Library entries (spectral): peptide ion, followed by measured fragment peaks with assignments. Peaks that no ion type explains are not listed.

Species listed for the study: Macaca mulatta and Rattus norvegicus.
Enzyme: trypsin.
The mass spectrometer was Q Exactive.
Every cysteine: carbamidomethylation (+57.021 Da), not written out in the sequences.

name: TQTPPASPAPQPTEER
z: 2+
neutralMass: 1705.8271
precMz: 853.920
mz_array: [171.113,175.119,181.097,195.112,199.108,213.086,226.118,230.113,256.129,266.149,304.160,331.160,353.181,410.203,521.270,631.307,640.317,665.325,679.836,683.333,688.843,856.413,1024.504,1111.534,1182.572,1279.623,1376.680,1477.722]
intensity_array: [8,6,2,2,3,2,3,25,3,10,10,9,15,2,3,13,4,6,6,7,100,21,67,22,9,34,29,10]
ion: ["internal TP-CO","y1","internal TP-H2O","internal PP","internal TP","b2-NH3","internal PQ","b2","internal PAS","internal PPA","y2","b3","internal PPAS","b4-H2O","internal PPASPA","y5","y12 2+","b7-H2O","y13-H2O 2+","b7","y13 2+","y7","y9","y10","y11","y12","y13","y14"]
Chance of being right: 0.99

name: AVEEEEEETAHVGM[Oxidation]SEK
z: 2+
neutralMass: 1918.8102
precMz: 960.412
mz_array: [143.118,171.112,241.080,259.092,300.154,388.135,429.196,503.245,558.235,567.240,666.312,739.369,803.370,810.403,874.406,975.462,1233.552,1353.574,1362.588]
intensity_array: [97,100,41,63,49,23,16,44,15,87,27,24,47,18,18,23,21,17,48]
ion: ["a2","b2","internal EE-H2O","internal EE","b3","internal EEE","b4","y5-CH4SO","b5","y5","y6","y7-CH4SO","y7","y8-CH4SO","y8","y9","y11","b12","y12"]
Chance of being right: 0.99

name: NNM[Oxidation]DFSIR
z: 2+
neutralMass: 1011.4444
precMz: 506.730
mz_array: [86.097,87.056,88.040,120.081,175.119,212.066,229.092,288.202,375.235,522.301,637.330,720.363,784.360]
intensity_array: [100,19,33,35,34,19,6,7,47,42,50,23,14]
ion: ["imm. L/I","a1","imm. D","imm. F","y1","b2-NH3","b2","y2","y3","y4","y5","y6-CH4SO","y6"]
Chance of being right: 0.99

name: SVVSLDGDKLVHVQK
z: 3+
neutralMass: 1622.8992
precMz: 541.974
mz_array: [129.102,130.086,147.112,159.112,173.128,183.112,187.107,201.123,228.134,229.118,257.160,258.144,275.171,374.239,456.281,511.298,569.811,610.364,669.870,710.399,719.406,723.454,851.542,1023.604,1138.621]
intensity_array: [55,8,13,100,11,5,37,8,5,4,12,10,11,8,4,10,7,6,20,4,20,7,4,5,8]
ion: ["y1-H2O","y1-NH3","y1","a2","internal SL-CO","internal SL-H2O","b2","internal SL","internal VQ","internal LD","y2-H2O","y2-NH3","y2","y3","internal DKLV","y4","y10 2+","y5","y12 2+","y13-H2O 2+","y13 2+","y6","y7","y9","y10"]
Chance of being right: 0.99

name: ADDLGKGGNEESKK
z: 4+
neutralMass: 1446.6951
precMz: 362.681
mz_array: [102.055,129.102,130.086,147.112,159.076,187.070,275.205,302.096,345.186,473.272,491.285,508.263,508.755,517.265,573.809,602.310,620.328,791.396,830.403,831.380,848.408]
intensity_array: [12,100,14,17,15,13,3,4,10,8,8,8,9,24,4,3,4,3,3,4,38]
ion: ["imm. E","y1-H2O","y1-NH3","y1","a2","b2","y2","b3","y10 3+","y4-H2O","y4","y10-H2O 2+","y10-NH3 2+","y10 2+","y11 2+","y5-H2O","y5","y7","y8-H2O","y8-NH3","y8"]
Chance of being right: 0.99

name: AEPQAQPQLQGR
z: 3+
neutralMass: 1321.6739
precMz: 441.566
mz_array: [101.071,102.055,173.091,175.119,201.086,297.155,349.700,360.197,408.186,425.211,473.281,601.340,698.391]
intensity_array: [21,42,100,36,45,43,16,37,21,67,89,13,93]
ion: ["imm. Q","imm. E","a2","y1","b2","internal PQA","y6 2+","y3","b4-H2O","internal PQAQ","y4","y5","y6"]
Chance of being right: 0.99